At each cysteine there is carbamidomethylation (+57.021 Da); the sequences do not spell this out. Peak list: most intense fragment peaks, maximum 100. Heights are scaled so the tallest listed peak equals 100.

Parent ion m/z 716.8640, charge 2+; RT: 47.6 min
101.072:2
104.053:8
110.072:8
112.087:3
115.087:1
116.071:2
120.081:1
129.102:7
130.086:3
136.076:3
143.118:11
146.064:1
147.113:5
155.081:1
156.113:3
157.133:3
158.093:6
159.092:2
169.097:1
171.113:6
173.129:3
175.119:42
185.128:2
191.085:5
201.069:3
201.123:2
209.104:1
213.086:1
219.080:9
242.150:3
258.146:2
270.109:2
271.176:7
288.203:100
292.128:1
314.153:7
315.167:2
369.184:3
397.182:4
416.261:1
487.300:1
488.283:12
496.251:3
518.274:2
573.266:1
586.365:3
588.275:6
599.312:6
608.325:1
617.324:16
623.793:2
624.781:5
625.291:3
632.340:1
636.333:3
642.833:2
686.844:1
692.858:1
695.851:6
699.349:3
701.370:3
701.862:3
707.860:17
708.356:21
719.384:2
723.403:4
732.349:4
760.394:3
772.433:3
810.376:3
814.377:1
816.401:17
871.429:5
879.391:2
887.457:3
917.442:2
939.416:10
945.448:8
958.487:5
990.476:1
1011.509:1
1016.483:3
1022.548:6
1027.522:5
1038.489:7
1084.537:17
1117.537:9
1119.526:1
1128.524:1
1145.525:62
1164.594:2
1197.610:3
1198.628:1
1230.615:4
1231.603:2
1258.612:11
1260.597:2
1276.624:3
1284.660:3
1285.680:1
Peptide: MSLGGVRDEAEIR
Certainty: high
PTMs: none
Molecular formula: C58H101N19O21S
Order taken from the database: M1-S2, L3-R7
Assigned peaks: 104.05 -> immonium M | 112.09 -> immonium R-NH3 | 143.12 -> LG-CO internal | 158.09 -> y1-NH3 | 171.11 -> LG internal | 173.13 -> SL-CO internal | 175.12 -> y1 | 191.09 -> a2 | 201.07 -> b2-H2O | 201.12 -> SL internal | 219.08 -> b2 | 258.15 -> SLG internal | 271.18 -> y2-NH3 | 288.20 -> y2 | 314.15 -> b3-H2O | 315.17 -> SLGG internal | 488.28 -> y4 | 573.27 -> b11++ | 599.31 -> y5-H2O | 617.32 -> y5 | 642.83 -> y12-NH3++ | 701.37 -> b7 | 707.86 -> parent-H2O++ | 708.36 -> parent-NH3++ | 732.35 -> y6 | 816.40 -> b8 | 871.43 -> y7-NH3 | 945.45 -> b9 | 1016.48 -> b10 | 1027.52 -> y9-NH3 | 1084.54 -> y10-NH3 | 1117.54 -> a11 | 1145.53 -> b11 | 1230.62 -> a12 | 1258.61 -> b12 | 1284.66 -> y12-NH3

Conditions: Sample species: Methylocystis hydrogenophila. Cell pellets lysed by sonication in 2% sodium deoxycholate with TCEP at 95 °C, alkylated with iodoacetamide, digested with LysC and trypsin, SDC removed with TFA, C18 desalted; label-free LC-MS/MS on Q Exactive. Experimental condition: strain: SC2; material: cells. Proteolysis: trypsin. The instrument was Q Exactive.